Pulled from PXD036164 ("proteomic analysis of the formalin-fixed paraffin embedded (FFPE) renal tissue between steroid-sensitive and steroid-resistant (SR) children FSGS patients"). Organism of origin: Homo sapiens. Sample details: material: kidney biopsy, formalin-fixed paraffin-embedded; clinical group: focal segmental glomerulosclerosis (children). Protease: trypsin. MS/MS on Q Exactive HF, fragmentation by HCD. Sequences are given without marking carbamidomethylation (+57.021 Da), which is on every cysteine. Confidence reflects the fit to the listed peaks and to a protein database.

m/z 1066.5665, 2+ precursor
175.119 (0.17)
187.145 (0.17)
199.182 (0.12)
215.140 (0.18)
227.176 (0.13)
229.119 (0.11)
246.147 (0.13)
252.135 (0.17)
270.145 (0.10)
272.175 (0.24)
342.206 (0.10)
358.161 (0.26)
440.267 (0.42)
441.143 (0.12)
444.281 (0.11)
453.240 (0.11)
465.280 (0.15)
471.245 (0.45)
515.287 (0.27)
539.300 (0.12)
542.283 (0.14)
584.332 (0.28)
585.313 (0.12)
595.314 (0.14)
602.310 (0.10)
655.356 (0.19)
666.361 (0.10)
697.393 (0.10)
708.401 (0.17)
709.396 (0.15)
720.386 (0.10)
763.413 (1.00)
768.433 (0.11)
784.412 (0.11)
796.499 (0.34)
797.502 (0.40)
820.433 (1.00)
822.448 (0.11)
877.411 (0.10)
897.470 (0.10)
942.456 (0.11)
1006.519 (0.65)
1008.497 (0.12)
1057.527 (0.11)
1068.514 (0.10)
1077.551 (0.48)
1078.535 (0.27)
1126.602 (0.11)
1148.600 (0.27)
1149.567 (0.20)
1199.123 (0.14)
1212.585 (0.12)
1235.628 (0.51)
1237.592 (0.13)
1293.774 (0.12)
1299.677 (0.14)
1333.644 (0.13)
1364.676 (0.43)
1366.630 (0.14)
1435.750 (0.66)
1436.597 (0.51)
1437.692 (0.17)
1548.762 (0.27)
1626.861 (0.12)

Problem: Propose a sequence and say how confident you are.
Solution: LLDELLAESAAWGPPEPAPR
Match confidence: 99%

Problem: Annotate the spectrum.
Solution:
- 175.119: y1
- 272.175: y2
- 440.267: y4
- 666.361: y6
- 763.413: y7
- 820.433: y8
- 1006.519: y9
- 1077.551: y10
- 1148.600: y11
- 1235.628: y12
- 1364.676: y13
- 1548.762: y15
- 227.176: b2
- 342.206: b3
- 471.245: b4
- 584.332: b5
- 1126.602: b11
- 453.240: b4-H2O
- 199.182: a2
- 229.119: internal LD
- 252.135: internal GPP
- 358.161: internal LDE

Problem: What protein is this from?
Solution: Cystin-1 (CYS1, Q717R9), residues 73 to 92.

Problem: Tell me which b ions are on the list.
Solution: b2, b3, b4, b5 and b11.

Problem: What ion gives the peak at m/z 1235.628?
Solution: m/z 1235.628 is due to y12, that is, the last 12 residues (SAAWGPPEPAPR), charge 1+.

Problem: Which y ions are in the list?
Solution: y1, y2, y4, y6, y7, y8, y9, y10, y11, y12, y13 and y15.